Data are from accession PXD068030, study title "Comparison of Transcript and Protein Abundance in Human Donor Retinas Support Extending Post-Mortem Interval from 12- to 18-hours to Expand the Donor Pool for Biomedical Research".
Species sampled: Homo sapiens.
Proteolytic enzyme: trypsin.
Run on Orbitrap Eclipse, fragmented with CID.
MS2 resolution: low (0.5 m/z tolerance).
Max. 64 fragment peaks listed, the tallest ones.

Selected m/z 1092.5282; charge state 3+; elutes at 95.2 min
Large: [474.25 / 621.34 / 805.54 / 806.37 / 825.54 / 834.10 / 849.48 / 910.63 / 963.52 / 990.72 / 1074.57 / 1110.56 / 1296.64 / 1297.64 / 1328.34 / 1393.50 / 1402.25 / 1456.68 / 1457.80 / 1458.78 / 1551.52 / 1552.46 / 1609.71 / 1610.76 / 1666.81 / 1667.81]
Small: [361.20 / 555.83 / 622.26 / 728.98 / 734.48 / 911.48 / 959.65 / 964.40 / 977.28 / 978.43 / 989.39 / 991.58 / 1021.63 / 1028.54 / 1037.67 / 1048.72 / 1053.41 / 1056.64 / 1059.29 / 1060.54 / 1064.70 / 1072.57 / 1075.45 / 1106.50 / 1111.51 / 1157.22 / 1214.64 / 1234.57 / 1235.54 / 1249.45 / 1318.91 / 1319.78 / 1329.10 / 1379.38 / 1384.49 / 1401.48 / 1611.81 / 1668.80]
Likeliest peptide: [+304.2071]-EINSTNFGEC[+57.0215]PIPDYQEQDIFLWR 99%
Chemical formula: C141[13C]7H216N34[15N]2O46S
Calculated monoisotopic mass: 3274.5566 Da
Matched intensity: 71%
Protein: Membrane-associated guanylate kinase, WW and PDZ domain-containing protein 1 (MAGI1, Q96QZ7)
Protein positions: 823-846
Species: Homo sapiens
Observed mass: 3274.563 Da
Order not fixed by the main ion series: E1-N6, G8-E9, P11-I12, P13-Y15, E17-D19
Ion assignments:
805.54: y12++
1666.81: b12+
1609.71: y12+
1667.81: b12+ iso1
990.72: y15++
1610.76: y12+ iso1
910.63: y14++
1551.52: b23++
1456.68: b10+
1296.64: b9+
621.34: y4+
1457.80: b10+ iso1
1328.34: b20++
1110.56: b7+
1297.64: b9+ iso1
834.10: b12++
1074.57: y17-H2O++
963.52: b6+
474.25: y3+
849.48: y6+ or b5+
1157.22: y18++
622.26: y4+ iso1
1021.63: b15++
361.20: y2+
1234.57: y9+
1111.51: b7+ iso1
734.48: y5+
964.40: b6+ iso1
555.83: b7++
1106.50: y8+
1235.54: y9+ iso1